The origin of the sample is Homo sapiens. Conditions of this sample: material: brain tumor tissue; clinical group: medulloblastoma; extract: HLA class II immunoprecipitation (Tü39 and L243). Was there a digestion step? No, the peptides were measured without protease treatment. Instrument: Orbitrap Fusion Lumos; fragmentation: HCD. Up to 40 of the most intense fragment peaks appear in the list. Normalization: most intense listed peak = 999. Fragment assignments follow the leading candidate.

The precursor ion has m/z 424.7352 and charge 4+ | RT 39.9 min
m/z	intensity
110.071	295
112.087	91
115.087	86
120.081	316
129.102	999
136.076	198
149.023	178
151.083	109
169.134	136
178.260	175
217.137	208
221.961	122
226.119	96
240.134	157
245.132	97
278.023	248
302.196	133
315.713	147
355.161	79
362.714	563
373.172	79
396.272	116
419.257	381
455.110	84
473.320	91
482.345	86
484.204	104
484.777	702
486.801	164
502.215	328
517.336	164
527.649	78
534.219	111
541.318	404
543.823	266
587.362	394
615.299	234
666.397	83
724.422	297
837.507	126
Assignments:
484.78: y8²⁺
362.71: y6²⁺
541.32: y9²⁺
587.36: y5
419.26: y7²⁺
502.22: b4
724.42: y6
110.07: imm. H
615.30: b5
217.14: internal-LM-CO
837.51: y7
484.20: b4-H2O
245.13: internal-LM
226.12: b2-H2O
112.09: imm. R-NH3
473.32: y4
373.17: b3
355.16: b3-H2O
Interpretation: DKEEILMLHNKLRG (confidence 0.99)
Modified residues: none
Molecular formula: C73H126N22O22S
Theoretical neutral mass: 1694.9138 Da
Explained intensity: 52%
Backbone bonds with an ion: 8 of 13
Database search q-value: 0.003
From protein: Cysteine-rich secretory protein LCCL domain-containing 2 (CRISPLD2, Q9H0B8)
Taxon: Homo sapiens
Precursor neutral mass: 1694.912 Da